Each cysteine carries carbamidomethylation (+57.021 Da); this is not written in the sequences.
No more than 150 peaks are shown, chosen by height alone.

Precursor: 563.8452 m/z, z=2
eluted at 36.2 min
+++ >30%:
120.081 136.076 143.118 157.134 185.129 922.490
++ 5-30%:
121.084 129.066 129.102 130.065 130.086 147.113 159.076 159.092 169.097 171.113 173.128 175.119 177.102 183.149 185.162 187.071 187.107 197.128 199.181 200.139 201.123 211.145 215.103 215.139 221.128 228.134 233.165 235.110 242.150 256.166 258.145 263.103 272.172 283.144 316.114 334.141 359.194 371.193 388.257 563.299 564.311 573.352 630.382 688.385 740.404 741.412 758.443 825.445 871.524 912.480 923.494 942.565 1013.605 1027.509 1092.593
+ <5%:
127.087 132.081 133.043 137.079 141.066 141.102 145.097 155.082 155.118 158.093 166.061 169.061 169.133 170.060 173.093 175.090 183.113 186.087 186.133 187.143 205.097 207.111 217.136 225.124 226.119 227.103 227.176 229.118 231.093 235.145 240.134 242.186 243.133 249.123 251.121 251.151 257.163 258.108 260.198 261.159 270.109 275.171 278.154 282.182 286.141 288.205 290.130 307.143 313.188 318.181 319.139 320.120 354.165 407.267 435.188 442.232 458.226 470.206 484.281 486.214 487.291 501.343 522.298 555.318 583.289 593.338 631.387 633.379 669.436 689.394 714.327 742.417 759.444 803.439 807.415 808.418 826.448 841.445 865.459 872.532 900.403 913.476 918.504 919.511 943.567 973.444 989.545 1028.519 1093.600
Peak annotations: 147.113: y1 | 275.171: y2 | 388.257: y3 | 501.343: y4 | 630.382: y5 | 758.443: y6 | 871.524: y7 | 942.565: y8 | 1013.605: y9 | 185.129: b2 | 256.166: b3 | 129.102: y1-H2O | 130.086: y1-NH3 | 257.163: y2-H2O | 258.145: y2-NH3 | 741.412: y6-NH3 | 157.134: a2 | 186.133: b2 iso1 | 631.387: y5 iso1 | 742.417: y6-NH3 iso1 | 759.444: y6 iso1 | 872.532: y7 iso1 | 943.567: y8 iso1
Candidates, best first:
1. LAALQELLQK - almost certain
Modifications: none | Intensity explained: 21% | Bond coverage: 9 of 9 | Measured neutral mass: 1125.676 Da | Order not fixed by the main ion series: none
Probably mixed in: AVGEELGIPHDLVWR (3+), giving 171.113: b2 | 175.119: y1 | 228.134: b3 | 573.352: y4 | 825.445: y6 | 922.490: y7 | 1092.593: y9

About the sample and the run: Digestion: trypsin. MS2 spectra: HCD, acquired on Q Exactive HF.